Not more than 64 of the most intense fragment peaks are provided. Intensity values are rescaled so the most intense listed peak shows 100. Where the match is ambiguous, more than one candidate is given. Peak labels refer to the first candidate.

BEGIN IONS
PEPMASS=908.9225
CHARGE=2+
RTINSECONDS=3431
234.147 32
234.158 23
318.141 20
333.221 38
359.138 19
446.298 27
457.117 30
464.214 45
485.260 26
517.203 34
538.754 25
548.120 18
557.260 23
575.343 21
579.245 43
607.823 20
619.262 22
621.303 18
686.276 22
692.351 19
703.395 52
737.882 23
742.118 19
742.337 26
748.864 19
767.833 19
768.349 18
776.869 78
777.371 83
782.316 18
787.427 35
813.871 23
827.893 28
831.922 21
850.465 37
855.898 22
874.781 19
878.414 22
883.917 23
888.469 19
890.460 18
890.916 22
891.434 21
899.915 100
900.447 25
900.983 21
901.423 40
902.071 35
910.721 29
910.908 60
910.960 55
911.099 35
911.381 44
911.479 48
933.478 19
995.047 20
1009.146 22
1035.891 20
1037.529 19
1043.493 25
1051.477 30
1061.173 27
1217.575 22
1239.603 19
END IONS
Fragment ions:
899.92	precursor-18(2+)
777.37	y13(2+) iso1
776.87	y13(2+)
703.40	y6
464.21	b4
579.25	b5
850.47	y7
517.20	internal AQDW(ox)
234.15	y2
446.30	y4
575.34	y5
318.14	b3-18
768.35	y13-17(2+)
890.46	y8-17
Hits:
  YTAQDW(ox)EGFQELVSK (prob. 0.70)
  something unlisted (prob. 0.30)

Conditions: Proteins were subjected to digestion with trypsin. The instrument used was timsTOF Pro.